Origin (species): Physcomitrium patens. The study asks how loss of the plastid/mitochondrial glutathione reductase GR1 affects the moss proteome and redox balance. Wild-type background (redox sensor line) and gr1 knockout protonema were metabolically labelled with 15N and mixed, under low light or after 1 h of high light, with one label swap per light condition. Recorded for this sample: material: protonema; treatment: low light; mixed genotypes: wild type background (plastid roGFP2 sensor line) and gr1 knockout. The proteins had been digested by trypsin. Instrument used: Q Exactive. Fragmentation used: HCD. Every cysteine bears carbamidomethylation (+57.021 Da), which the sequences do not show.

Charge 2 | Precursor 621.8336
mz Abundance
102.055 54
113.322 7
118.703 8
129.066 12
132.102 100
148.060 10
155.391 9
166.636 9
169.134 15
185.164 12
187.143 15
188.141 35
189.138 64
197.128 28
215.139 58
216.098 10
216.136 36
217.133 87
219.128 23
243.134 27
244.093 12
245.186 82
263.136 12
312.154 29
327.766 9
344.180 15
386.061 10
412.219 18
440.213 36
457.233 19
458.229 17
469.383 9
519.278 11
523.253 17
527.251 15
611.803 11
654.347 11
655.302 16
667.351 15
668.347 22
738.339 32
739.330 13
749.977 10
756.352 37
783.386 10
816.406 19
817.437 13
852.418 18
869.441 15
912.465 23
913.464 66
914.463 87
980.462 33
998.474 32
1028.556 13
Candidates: {"AGSPVDQTIELL": "99%"}
Mods: none
Calculated monoisotopic mass: 1241.6503 Da
Cleavages seen: 8 of 11
Termini: one end was not made by the enzyme
Identified fragments:
  132.102 y1
  245.186 y2
  129.066 b2
  216.098 b3
  412.219 b5
  655.302 b7
  756.352 b8
  869.441 b9
  998.474 b10
  738.339 b8-H2O
  739.330 b8-NH3
  980.462 b10-H2O
  312.154 internal PVD
  344.180 internal TIE
  440.213 internal PVDQ
  654.347 internal PVDQTI
  102.055 imm. E